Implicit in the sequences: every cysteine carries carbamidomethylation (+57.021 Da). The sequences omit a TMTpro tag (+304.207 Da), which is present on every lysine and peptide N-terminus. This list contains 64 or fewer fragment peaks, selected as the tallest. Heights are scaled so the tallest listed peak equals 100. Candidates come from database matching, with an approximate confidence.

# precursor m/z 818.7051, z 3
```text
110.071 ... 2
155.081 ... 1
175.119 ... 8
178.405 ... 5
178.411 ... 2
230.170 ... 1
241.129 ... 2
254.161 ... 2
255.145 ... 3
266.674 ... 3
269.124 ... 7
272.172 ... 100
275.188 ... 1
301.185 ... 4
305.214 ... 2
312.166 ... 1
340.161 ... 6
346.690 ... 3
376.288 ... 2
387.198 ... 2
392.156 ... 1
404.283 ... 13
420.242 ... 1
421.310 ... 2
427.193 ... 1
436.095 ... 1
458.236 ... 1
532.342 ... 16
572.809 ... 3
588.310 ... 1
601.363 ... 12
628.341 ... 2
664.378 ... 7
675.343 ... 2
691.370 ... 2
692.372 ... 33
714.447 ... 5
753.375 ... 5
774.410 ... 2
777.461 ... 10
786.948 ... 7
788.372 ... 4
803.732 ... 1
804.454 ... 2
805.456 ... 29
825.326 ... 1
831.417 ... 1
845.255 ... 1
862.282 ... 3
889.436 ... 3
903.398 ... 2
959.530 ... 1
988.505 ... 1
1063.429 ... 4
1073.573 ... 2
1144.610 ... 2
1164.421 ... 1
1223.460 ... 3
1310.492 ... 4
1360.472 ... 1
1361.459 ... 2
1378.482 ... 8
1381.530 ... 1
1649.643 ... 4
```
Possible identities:
#1 VQCIPGNASCCDCGLADPR 0.99
PTMs: only the fixed ones | Molecular formula: C91[13C]7H161N29[15N]2O34S4 | Monoisotopic mass: 2453.0881 Da | Explained intensity: 76% | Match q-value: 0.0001 | Source protein: Arf-GAP with coiled-coil, ANK repeat and PH domain-containing protein 2 (ACAP2, Q15057) | Position in protein: 405-423 | Measured neutral mass: 2453.093 Da
Peak annotations: int(PG) = 155.081 | y1 = 175.119 | y2-H2O = 254.161 | y2-NH3 = 255.145 | int(PGN) = 269.124 | y2 = 272.172 | tag ion = 305.214 | int(PGNA) = 340.161 | a1 = 376.288 | y3 = 387.198 | b1 = 404.283 | int(PGNAS) = 427.193 | int(CCD) = 436.095 | y4 = 458.236 | b2 = 532.342 | y6 = 628.341 | a3 = 664.378 | b3-NH3 = 675.343 | b3 = 692.372 | a4 = 777.461 | y7 = 788.372 | b4 = 805.456 | y15++ = 825.326 | y8 = 903.398 | b6 = 959.530 | y9 = 1063.429 | b7 = 1073.573 | b8 = 1144.610 | y10 = 1223.460 | y11 = 1310.492 | y12 = 1381.530 | y15 = 1649.643

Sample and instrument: Sample source (organism): Homo sapiens. Proteolysis was carried out with trypsin. Run on Orbitrap Fusion Lumos, fragmented with HCD.